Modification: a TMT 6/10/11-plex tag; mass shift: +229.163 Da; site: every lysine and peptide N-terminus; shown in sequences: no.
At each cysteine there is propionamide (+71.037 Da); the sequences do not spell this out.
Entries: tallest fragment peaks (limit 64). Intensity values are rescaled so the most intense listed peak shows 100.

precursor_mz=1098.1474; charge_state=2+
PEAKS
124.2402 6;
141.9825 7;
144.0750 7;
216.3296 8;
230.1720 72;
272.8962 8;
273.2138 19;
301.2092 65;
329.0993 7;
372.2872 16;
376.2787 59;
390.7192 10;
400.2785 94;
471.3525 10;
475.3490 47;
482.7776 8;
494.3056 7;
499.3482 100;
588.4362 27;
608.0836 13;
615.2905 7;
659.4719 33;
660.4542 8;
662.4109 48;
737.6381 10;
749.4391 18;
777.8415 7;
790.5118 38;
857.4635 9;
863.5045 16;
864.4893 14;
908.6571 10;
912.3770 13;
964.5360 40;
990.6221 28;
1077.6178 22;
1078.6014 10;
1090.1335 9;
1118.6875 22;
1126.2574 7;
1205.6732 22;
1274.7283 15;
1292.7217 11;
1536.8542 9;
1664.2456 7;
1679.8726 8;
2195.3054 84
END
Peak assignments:
* 499.3482 = b3
* 400.2785 = b2
* 2195.3054 = precursor
* 230.1720 = tag ion
* 301.2092 = b1
* 376.2787 = y1
* 662.4109 = b4
* 475.3490 = y2
* 964.5360 = b7
* 790.5118 = y5
* 659.4719 = y4
* 990.6221 = y7
* 588.4362 = y3
* 1205.6732 = b9
* 1077.6178 = b8
* 1118.6875 = y8
* 273.2138 = a1
* 749.4391 = b5
* 863.5045 = b6
* 372.2872 = a2
* 1292.7217 = b10
* 471.3525 = a3
* 1536.8542 = b12
Interpretation: AVVYSNTIQSIMAIVK (secure, 99%)
Modifications: only the fixed ones; Mass error: +0.1 ppm; Explained intensity: 81%; Cleavages seen: 15 of 15; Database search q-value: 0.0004; Protein match: Guanine nucleotide-binding protein G(i) subunit alpha-2 (Gnai2, P08752); Protein positions: 71-86; Organism: Mus musculus; Residues the ladder does not order: none

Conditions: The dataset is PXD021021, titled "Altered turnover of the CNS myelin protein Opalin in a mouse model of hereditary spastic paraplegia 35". The sample analysed here came from Mus musculus. Sample details: material: brain myelin; mixed conditions: wild type and FA2H knockout at 6, 13 and 17 months. Peptides were produced with trypsin as the protease. Instrument | LTQ Orbitrap Velos. Note that fragments of known charge are reported as if singly charged.